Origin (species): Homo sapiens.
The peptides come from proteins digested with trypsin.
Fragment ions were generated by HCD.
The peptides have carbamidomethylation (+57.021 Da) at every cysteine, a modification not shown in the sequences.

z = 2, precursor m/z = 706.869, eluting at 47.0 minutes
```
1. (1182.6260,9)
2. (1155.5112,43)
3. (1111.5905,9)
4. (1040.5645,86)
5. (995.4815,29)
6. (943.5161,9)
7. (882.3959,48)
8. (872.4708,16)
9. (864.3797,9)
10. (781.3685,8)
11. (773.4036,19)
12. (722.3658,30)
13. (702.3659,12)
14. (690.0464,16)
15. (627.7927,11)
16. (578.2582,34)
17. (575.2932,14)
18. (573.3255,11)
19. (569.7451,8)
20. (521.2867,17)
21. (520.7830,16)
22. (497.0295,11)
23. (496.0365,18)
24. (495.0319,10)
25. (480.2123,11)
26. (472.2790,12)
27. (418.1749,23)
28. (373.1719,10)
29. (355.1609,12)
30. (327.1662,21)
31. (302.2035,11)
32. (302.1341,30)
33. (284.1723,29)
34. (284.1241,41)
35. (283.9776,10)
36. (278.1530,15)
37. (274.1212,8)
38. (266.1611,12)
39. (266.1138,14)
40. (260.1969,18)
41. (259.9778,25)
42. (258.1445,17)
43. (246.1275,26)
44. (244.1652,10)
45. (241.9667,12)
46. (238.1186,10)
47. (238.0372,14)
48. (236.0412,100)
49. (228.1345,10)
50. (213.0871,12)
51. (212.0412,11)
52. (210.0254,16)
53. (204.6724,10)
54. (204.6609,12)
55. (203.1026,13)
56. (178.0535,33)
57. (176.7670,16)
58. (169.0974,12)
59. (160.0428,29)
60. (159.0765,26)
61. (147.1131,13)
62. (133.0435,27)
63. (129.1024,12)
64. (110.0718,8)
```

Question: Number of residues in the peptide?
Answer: The peptide has 14 residues.

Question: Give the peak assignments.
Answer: 147.1131 y1 +K, 260.1969 y2 +I, 472.2790 y4 +PD, 573.3255 y5 +T, 702.3659 y6 +E, 773.4036 y7 +A, 872.4708 y8 +V, 943.5161 y9 +A, 1040.5645 y10 +P, 520.7830 y10^2, 1111.5905 y11 +A, 1182.6260 y12 +A, 302.1341 b3 +ETA, 373.1719 b4 +A, 129.1024 y1-H2O, 213.0871 b2-H2O, 284.1241 b3-H2O, 355.1609 b4-H2O, 203.1026 a2, 521.2867 y10^2 M+1

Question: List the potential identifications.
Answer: ETAAPAVAETPDIK (prob. 99%)